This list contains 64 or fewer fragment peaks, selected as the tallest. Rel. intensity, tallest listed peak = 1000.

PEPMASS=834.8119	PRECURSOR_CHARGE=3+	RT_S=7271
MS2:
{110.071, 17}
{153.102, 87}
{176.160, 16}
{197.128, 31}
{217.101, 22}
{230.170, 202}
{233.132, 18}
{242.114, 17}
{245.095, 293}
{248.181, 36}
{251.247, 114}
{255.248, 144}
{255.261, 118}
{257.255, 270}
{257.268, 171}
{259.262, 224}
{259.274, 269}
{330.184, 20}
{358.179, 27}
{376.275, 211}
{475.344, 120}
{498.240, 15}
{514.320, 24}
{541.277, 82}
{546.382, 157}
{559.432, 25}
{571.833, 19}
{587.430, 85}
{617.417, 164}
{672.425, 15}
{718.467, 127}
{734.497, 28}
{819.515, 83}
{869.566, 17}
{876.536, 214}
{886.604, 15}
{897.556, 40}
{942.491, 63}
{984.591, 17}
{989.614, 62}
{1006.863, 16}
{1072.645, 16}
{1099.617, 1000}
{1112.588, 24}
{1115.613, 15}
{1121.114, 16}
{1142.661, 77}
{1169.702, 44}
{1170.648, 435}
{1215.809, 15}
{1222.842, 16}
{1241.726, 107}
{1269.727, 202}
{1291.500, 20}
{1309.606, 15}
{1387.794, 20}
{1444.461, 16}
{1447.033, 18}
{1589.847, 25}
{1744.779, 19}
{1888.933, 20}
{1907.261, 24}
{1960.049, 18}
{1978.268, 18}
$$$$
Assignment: [TMT6plex]-K[TMT6plex]FYSDAVPM[Oxidation]IGTTAAVK[TMT6plex] [0.99]
Modified residues: a TMT 6/10/11-plex tag on the N-terminus, a TMT 6/10/11-plex tag on K1, oxidation on M9 and a TMT 6/10/11-plex tag on K17; Monoisotopic mass: 2501.4172 Da; Cleavages seen: 15 of 16; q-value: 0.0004; Precursor neutral mass: 2501.414 Da; Residues whose order the peaks leave open: P8-M9
Ion assignments:
1099.62: b5
1170.65: b6
245.10: int PM[Oxidation]
876.54: y7
376.28: y1
1269.73: b7
230.17: intact tag
617.42: y4
546.38: y3
718.47: y5
475.34: y2
1241.73: a7
587.43: b1
819.52: y6
1142.66: a6
989.61: y8
1169.70: y10-CH4SO
897.56: b3
197.13: int VP
734.50: b2
358.18: int PM[Oxidation]I
559.43: a1
217.10: int PM[Oxidation]-CO
984.59: b4
869.57: a3

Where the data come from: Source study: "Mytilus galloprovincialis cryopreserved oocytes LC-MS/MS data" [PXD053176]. The sample is from Mytilus galloprovincialis. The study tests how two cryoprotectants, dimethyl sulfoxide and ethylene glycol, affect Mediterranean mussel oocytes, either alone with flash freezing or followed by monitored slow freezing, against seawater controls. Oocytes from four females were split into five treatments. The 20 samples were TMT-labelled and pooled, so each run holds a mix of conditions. For digestion, trypsin was used. Source instrument: LTQ Orbitrap Elite.